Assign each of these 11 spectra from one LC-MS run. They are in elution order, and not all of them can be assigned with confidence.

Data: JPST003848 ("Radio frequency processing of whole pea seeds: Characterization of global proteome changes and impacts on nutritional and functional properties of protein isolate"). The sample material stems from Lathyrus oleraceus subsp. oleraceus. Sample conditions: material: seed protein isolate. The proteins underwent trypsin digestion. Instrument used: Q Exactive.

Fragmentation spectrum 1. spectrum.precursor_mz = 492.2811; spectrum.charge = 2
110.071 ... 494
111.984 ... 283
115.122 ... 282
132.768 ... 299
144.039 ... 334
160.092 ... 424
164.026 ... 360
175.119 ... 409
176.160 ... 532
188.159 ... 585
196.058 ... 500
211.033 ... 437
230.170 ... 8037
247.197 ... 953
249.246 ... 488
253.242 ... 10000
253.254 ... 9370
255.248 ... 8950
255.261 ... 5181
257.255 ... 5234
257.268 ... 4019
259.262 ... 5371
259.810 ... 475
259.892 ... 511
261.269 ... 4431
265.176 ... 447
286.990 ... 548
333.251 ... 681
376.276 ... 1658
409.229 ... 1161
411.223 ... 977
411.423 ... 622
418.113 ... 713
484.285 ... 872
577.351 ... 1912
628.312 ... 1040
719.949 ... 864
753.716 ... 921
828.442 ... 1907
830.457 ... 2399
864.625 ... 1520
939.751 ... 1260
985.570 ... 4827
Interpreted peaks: none
Call: unassigned
Neutral mass: 982.548 Da

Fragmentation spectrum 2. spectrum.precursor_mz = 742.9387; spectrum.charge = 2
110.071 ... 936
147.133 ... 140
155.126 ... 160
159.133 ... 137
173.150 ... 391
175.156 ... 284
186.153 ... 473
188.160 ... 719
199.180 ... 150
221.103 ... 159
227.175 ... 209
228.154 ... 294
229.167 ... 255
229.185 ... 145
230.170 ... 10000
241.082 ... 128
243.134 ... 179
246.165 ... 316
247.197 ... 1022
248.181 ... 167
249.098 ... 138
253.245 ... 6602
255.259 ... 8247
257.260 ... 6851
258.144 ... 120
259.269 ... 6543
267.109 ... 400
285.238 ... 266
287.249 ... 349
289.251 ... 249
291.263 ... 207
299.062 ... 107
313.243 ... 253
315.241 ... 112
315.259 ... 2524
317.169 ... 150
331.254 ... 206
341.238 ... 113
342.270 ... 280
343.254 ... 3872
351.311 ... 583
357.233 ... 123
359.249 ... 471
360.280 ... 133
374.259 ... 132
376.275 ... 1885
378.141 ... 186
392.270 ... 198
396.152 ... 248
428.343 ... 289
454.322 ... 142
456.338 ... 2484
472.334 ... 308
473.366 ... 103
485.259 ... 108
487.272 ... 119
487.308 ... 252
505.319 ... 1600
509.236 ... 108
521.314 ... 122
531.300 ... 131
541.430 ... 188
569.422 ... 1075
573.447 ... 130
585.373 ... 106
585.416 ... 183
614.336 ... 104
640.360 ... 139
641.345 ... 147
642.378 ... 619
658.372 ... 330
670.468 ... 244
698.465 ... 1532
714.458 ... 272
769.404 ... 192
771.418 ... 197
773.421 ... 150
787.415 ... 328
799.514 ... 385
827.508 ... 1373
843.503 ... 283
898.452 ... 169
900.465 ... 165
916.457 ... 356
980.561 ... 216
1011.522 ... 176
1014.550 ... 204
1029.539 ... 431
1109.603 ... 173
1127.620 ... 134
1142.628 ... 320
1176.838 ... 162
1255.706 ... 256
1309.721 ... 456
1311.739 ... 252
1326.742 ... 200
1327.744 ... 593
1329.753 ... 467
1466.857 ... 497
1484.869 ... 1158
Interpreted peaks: none
Call: unknown
Neutral mass: 1483.863 Da

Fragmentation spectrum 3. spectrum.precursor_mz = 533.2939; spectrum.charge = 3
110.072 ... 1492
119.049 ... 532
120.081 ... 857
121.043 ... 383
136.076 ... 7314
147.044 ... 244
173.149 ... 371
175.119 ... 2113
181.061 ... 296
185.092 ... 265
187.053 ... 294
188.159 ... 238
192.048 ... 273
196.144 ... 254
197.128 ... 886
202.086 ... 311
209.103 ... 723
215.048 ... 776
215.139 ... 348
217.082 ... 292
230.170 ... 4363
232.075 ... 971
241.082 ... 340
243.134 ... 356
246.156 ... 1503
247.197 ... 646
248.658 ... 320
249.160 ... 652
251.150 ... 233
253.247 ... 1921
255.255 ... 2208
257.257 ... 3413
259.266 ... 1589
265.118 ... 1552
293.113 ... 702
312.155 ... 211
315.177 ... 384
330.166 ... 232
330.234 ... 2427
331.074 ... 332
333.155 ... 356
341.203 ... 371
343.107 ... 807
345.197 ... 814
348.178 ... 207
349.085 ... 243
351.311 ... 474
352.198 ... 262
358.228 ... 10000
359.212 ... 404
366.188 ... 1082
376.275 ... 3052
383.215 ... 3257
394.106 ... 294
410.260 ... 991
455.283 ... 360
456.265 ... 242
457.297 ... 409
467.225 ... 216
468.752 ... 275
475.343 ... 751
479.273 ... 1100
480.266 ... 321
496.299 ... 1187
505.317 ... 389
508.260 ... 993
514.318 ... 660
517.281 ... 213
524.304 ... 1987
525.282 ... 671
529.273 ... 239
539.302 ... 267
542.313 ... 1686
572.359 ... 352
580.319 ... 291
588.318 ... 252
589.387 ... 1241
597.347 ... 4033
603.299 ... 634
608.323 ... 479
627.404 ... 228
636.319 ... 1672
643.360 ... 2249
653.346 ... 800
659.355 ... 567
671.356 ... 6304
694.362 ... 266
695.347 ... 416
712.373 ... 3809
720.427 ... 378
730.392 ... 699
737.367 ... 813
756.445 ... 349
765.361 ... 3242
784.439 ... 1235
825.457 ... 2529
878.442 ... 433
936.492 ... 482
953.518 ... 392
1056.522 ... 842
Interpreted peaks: 136.076 imm Y | 230.170 cleaved tag | 345.197 b1 | 376.275 y1 | 475.343 y2 | 480.266 a2 | 508.260 b2 | 572.359 y3-NH3 | 589.387 y3 | 608.323 a3 | 636.319 b3 | 720.427 y4 | 737.367 a4 | 765.361 b4 | 878.442 b5
Call: (+229.16)-DYQELMNVK(+229.16) [98%]
PTMs: a TMT 6/10/11-plex tag on the N-terminus and a TMT 6/10/11-plex tag on K9
Bonds covered: 8 of 8
Neutral mass: 1596.860 Da

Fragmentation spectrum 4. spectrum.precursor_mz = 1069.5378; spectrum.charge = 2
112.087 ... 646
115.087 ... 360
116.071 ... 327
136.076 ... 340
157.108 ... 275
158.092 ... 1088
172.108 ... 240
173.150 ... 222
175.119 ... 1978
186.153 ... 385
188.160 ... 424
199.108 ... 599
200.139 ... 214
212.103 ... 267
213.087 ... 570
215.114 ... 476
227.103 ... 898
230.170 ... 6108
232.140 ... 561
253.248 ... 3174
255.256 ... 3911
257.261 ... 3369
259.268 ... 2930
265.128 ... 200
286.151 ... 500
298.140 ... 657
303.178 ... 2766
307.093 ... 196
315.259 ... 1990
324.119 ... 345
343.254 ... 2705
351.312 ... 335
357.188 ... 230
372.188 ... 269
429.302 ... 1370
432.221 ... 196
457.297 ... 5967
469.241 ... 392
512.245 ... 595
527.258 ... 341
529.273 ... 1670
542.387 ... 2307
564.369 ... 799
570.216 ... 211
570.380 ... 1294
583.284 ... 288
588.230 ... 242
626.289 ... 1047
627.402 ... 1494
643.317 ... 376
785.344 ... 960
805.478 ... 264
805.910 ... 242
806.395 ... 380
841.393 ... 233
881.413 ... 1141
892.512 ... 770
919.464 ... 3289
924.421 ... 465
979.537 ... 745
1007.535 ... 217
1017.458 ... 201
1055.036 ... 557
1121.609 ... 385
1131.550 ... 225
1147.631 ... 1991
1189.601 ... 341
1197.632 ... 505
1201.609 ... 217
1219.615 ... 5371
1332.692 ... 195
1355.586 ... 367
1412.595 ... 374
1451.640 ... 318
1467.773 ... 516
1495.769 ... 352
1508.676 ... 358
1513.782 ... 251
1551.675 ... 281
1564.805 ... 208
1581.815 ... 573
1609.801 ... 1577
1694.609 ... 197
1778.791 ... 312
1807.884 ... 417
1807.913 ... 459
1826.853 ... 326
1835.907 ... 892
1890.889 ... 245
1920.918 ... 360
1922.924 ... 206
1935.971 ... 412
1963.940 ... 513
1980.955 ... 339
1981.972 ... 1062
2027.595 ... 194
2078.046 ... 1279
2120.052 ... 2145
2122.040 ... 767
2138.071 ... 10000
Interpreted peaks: none
Call: no reliable match
Neutral mass: 2137.061 Da

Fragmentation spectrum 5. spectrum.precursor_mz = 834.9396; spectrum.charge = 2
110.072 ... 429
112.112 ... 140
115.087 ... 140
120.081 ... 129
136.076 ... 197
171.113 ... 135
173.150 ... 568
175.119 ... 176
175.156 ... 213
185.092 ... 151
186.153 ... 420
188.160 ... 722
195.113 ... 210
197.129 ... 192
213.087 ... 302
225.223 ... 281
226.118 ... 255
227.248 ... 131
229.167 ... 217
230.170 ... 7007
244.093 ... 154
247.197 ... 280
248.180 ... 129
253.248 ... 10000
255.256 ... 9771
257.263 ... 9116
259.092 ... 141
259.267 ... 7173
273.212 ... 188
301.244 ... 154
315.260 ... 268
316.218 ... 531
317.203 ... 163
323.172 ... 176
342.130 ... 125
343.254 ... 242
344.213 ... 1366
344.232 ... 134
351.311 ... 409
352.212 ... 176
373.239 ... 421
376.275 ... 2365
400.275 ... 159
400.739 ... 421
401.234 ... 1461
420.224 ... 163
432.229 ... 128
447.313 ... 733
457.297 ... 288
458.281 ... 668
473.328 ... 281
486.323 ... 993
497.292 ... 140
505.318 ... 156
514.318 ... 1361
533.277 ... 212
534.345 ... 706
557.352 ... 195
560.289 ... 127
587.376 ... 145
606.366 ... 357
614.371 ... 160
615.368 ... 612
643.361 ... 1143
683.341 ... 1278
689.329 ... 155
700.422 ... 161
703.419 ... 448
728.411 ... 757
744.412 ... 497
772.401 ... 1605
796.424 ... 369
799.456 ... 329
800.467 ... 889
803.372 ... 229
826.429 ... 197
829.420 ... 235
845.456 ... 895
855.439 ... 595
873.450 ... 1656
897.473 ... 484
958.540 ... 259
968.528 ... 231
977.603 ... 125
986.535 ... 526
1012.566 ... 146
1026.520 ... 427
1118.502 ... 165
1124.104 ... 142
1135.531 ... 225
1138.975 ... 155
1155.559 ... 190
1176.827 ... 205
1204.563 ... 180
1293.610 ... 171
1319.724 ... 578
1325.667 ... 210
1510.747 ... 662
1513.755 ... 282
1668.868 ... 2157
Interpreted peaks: 230.170 cleaved tag | 316.218 a1 | 344.213 b1 | 373.239 a2 | 376.275 y1 | 401.234 b2 | 447.313 y2 | 486.323 a3 | 497.292 b3-NH3 | 514.318 b3 | 534.345 y3 | 615.368 a4 | 643.361 b4 | 683.341 y4 | 744.412 a5 | 772.401 b5 | 796.424 y5 | 826.429 parent-NH3^2+ | 845.456 a6 | 855.439 b6-H2O | 873.450 b6 | 897.473 y6 | 958.540 a7 | 968.528 b7-H2O | 986.535 b7 | 1026.520 y7 | 1118.502 b8-NH3 | 1135.531 b8 | 1155.559 y8 | 1204.563 b9-H2O | 1293.610 b10 | 1325.667 y10 | 1668.868 parent
Call: [+229.1629]-NGLEETIC[+45.9877]SAK[+229.1629] [90%]
Neutral mass: 1667.865 Da

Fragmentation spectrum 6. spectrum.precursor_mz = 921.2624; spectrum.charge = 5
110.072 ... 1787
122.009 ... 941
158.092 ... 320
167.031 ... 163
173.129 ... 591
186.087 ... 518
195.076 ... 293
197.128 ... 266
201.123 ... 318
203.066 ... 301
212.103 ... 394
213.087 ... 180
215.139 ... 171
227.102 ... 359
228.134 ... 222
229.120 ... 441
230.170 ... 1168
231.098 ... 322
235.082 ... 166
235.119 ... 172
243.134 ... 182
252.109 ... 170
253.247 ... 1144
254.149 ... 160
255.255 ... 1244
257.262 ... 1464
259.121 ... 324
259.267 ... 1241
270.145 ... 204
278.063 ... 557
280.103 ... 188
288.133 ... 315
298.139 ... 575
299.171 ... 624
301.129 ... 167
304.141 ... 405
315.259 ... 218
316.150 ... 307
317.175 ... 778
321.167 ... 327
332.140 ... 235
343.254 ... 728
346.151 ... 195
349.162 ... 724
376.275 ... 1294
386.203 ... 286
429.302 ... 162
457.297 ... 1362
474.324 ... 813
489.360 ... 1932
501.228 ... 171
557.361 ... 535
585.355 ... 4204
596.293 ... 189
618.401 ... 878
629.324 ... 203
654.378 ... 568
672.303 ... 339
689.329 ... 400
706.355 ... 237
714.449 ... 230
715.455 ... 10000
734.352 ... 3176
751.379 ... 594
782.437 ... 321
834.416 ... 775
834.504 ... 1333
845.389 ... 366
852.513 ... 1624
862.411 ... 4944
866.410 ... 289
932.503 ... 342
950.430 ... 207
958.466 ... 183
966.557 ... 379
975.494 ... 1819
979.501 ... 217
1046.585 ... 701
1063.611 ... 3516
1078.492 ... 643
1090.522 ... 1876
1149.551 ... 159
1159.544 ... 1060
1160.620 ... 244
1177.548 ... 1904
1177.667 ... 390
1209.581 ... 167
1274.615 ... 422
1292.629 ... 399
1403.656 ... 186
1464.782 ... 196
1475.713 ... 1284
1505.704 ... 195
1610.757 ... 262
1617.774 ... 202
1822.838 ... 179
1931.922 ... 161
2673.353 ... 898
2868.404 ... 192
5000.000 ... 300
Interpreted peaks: 110.072 imm H | 158.092 internal NA-CO | 173.129 internal SI-CO | 186.087 internal NA | 197.128 internal LT-H2O | 201.123 internal SI | 203.066 internal DS | 212.103 internal NP | 213.087 internal PD | 215.139 internal LT | 227.102 internal EP | 228.134 internal IN | 229.120 internal LD | 230.170 cleaved tag | 231.098 internal TE | 235.119 internal HP | 243.134 internal LE | 252.109 internal NH | 278.063 internal QC[+45.9877] | 288.133 internal TW | 298.139 internal LDS-H2O | 299.171 internal INA | 301.129 internal WN | 315.259 a1 | 316.150 internal LDS | 343.254 b1 | 349.162 internal PNH | 376.275 y1 | 386.203 internal SINA | 429.302 a2 | 457.297 b2 | 489.360 y2 | 557.361 a3 | 585.355 b3 | 618.401 y3 | 706.355 a4 | 715.455 y4 | 734.352 b4 | 834.416 a5 | 834.504 y5-H2O | 845.389 b5-NH3 | 852.513 y5 | 862.411 b5 | 958.466 b6-NH3 | 966.557 y6 | 975.494 b6 | 1046.585 y7-NH3 | 1063.611 y7 | 1090.522 b7 | 1149.551 a8 | 1159.544 b8-H2O | 1160.620 y8-NH3 | 1177.548 b8 | 1464.782 y10 | 1475.713 b11 | 2673.353 y21 | 2868.404 y23-NH3
Call: [+229.1629]-LNQC[+45.9877]QLDSINALEPDHRVESEAGLTETWNPNHPELK[+229.1629] [90%]
Neutral mass: 4601.276 Da

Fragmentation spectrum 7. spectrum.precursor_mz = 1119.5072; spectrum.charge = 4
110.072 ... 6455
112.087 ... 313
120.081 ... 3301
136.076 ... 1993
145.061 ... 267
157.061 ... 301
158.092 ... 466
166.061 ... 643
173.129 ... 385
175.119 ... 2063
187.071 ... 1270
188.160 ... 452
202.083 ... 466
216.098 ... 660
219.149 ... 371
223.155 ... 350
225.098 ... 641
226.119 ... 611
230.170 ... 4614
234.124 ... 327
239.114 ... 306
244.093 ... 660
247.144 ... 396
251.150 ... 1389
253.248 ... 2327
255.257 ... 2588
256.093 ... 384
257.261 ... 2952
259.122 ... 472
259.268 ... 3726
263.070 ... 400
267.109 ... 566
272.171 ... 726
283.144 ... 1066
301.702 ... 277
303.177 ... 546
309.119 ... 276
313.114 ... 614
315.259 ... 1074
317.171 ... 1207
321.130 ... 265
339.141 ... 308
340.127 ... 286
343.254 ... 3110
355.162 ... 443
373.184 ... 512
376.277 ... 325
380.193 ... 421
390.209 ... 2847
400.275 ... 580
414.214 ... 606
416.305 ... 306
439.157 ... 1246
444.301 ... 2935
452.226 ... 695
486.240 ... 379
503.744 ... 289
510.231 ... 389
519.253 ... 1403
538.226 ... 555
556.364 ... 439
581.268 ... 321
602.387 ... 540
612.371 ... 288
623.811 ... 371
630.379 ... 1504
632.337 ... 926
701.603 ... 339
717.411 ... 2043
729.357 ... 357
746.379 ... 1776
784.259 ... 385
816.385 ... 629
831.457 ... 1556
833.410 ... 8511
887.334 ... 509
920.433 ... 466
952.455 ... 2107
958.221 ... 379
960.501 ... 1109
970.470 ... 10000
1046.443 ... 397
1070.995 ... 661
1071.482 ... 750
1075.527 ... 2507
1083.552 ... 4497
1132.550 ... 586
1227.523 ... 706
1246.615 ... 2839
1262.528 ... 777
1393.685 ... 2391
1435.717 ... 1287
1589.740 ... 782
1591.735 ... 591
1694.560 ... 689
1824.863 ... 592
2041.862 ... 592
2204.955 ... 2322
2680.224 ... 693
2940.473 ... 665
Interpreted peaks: 110.072 imm H | 112.087 imm R-NH3 | 120.081 imm F | 136.076 imm Y | 145.061 internal GS | 158.092 y1-NH3 | 175.119 y1 | 187.071 internal EG | 202.083 internal SN | 216.098 internal SQ | 219.149 internal VF-CO | 223.155 internal IH-CO | 225.098 internal HS | 230.170 cleaved tag | 239.114 internal HE-CO | 244.093 internal NE | 247.144 internal VF | 251.150 internal IH | 263.070 internal M[+15.9949]D | 267.109 internal HE | 303.177 y2 | 315.259 a1 | 321.130 internal HSN-H2O | 339.141 internal HSN | 343.254 b1 | 373.184 y3-NH3 | 380.193 internal IHE | 390.209 y3 | 414.214 internal YIH | 416.305 a2 | 439.157 internal HEGD | 444.301 b2 | 452.226 internal IHSN | 519.253 y4 | 602.387 a3 | 612.371 b3-H2O | 623.811 y10^2+ | 630.379 b3 | 632.337 y5 | 717.411 b4 | 729.357 y6-NH3 | 746.379 y6 | 816.385 y7-NH3 | 831.457 b5 | 833.410 y7 | 960.501 b6 | 970.470 y8 | 1075.527 b7 | 1083.552 y9 | 1132.550 b8 | 1246.615 y10 | 1393.685 y11 | 2204.955 b18
Call: [+229.1629]-LTWSNEDGTGTM[+15.9949]DIHEGDVC[+45.9877]SLGEGSVFYIHSNLESQR [90%]
Neutral mass: 4474.000 Da

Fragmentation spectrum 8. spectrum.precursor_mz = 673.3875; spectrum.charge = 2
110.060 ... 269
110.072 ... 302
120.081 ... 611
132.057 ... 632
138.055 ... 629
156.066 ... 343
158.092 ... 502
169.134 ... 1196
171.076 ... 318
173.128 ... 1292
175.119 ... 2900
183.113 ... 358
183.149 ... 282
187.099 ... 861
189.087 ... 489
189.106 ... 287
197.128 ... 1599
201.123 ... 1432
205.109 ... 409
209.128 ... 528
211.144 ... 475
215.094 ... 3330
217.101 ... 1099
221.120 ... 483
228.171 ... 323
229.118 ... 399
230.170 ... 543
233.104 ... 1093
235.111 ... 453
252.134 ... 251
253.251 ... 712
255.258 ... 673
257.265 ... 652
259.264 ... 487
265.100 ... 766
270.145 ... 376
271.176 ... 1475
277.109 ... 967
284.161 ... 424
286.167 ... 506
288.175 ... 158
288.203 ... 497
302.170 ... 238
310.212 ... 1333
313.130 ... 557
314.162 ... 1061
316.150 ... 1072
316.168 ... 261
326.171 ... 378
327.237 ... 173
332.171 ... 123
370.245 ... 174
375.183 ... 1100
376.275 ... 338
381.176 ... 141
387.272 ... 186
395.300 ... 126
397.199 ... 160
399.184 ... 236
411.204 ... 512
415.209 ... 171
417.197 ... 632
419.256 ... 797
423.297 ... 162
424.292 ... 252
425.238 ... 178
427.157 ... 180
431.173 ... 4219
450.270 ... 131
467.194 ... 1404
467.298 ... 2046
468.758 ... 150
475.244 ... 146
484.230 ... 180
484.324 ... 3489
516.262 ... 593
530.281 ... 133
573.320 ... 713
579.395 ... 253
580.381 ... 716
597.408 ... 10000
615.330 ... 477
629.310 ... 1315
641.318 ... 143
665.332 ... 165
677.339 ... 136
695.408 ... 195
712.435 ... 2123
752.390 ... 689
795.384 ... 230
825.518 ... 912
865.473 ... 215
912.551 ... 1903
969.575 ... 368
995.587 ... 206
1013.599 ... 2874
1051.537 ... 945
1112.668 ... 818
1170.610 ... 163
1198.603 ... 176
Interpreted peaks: none
Call: unassigned
Neutral mass: 1344.760 Da

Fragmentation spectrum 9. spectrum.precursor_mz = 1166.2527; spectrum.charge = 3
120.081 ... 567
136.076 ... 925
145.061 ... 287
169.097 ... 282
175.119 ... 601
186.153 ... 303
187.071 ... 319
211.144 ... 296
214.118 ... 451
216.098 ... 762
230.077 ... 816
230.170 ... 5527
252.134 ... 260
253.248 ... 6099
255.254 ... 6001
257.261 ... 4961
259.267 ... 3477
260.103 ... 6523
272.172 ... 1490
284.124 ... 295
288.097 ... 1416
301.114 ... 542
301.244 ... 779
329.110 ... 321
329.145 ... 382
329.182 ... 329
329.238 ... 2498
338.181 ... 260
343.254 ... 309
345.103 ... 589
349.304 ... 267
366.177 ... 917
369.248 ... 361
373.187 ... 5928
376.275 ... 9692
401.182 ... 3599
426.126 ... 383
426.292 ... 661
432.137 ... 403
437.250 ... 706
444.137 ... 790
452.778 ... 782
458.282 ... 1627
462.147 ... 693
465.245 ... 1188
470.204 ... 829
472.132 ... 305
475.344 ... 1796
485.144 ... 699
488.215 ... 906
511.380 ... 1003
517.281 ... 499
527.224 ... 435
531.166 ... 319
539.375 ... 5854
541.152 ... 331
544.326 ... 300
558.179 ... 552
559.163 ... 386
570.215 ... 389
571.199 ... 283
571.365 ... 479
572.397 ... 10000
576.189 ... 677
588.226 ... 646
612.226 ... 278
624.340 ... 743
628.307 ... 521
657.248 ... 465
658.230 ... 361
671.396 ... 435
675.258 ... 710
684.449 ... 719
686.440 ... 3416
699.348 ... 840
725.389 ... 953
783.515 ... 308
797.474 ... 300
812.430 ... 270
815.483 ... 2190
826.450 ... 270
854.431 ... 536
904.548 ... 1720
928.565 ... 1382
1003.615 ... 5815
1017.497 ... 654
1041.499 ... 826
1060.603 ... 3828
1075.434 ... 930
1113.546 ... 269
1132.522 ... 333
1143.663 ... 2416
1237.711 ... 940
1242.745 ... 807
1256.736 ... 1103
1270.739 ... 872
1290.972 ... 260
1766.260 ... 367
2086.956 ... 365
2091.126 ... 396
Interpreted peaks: 136.076 imm Y | 230.170 cleaved tag | 252.134 internal PPG | 301.114 internal NDA | 301.244 a1 | 329.145 internal AEGA | 329.238 b1 | 366.177 internal PPGN | 376.275 y1 | 426.292 b2 | 465.245 internal PPGNV | 475.344 y2 | 511.380 a3 | 539.375 b3 | 624.340 y3 | 628.307 internal PPGNVY | 725.389 y4 | 854.431 y5 | 904.548 b7 | 1003.615 b8 | 1017.497 y6 | 1132.522 y7 | 1237.711 b10
Call: [+229.1629]-VPIPPGNVYAINDALSAEGAADDYETC[+45.9877]VK[+229.1629] [90%]
Neutral mass: 3495.736 Da

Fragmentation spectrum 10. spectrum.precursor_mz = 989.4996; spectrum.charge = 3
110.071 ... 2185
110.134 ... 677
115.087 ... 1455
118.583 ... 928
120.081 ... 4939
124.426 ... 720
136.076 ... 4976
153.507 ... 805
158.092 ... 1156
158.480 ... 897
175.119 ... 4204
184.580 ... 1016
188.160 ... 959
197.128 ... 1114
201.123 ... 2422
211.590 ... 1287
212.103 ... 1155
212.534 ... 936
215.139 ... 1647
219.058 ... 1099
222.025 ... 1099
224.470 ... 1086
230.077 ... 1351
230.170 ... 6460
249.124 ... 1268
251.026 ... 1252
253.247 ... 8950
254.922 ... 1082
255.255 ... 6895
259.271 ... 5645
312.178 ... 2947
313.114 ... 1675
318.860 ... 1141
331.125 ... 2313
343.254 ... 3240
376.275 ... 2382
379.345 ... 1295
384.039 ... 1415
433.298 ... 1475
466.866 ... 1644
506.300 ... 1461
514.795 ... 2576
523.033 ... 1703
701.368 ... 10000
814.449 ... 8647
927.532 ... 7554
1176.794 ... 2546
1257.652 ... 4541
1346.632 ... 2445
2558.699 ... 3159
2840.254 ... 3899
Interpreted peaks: 110.071 imm H | 120.081 imm F | 136.076 imm Y | 158.092 y1-NH3 | 175.119 y1 | 230.077 internal GGD | 230.170 cleaved tag | 312.178 y2 | 313.114 internal ENS-H2O | 331.125 internal ENS | 343.254 b1 | 701.368 b5 | 814.449 b6 | 927.532 b7 | 1257.652 b11
Call: (+229.16)-IGEGDLLTGGDLYATVFENSLMEHR [90%]
PTMs: a TMT 6/10/11-plex tag on the N-terminus
Bonds covered: 7 of 24
Neutral mass: 2965.477 Da

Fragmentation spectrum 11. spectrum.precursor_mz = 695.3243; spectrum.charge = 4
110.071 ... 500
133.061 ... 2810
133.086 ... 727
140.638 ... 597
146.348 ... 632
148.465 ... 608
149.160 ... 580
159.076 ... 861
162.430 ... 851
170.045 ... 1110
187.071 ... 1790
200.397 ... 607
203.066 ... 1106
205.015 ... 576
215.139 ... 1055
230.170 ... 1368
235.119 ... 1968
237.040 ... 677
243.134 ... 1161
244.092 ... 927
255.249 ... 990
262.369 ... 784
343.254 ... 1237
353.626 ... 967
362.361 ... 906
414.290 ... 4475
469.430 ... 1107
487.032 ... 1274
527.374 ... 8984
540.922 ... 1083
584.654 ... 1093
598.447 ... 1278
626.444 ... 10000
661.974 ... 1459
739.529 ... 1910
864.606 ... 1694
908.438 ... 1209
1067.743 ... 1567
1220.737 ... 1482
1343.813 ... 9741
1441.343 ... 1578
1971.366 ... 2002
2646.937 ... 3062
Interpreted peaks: none
Call: not identified
Neutral mass: 2777.268 Da